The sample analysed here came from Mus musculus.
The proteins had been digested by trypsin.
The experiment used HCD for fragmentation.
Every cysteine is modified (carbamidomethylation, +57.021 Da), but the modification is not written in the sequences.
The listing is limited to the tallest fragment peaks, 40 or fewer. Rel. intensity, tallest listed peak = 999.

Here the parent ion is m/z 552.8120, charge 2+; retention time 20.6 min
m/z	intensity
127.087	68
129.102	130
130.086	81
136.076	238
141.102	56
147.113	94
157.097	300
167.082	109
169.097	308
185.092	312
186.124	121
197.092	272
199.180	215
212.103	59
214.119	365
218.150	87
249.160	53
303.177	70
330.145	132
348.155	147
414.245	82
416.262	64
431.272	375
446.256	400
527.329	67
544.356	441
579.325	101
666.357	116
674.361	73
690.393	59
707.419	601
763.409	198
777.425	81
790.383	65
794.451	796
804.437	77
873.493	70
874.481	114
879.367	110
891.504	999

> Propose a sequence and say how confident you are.
1) VNPSYIGRAK 99%

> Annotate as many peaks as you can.
147.113 y1; 218.150 y2; 431.272 y4; 544.356 y5; 707.419 y6; 794.451 y7; 891.504 y8; 446.256 y8++; 214.119 b2; 129.102 y1-H2O; 130.086 y1-NH3; 414.245 y4-NH3; 527.329 y5-NH3; 690.393 y6-NH3; 777.425 y7-NH3; 873.493 y8-H2O; 874.481 y8-NH3; 197.092 b2-NH3; 186.124 a2; 157.097 int. PS-CO; 167.082 int. PS-H2O; 185.092 int. PS; 212.103 int. NP; 330.145 int. PSY-H2O; 348.155 int. PSY; 674.361 int. PSYIGR; 136.076 imm(Y)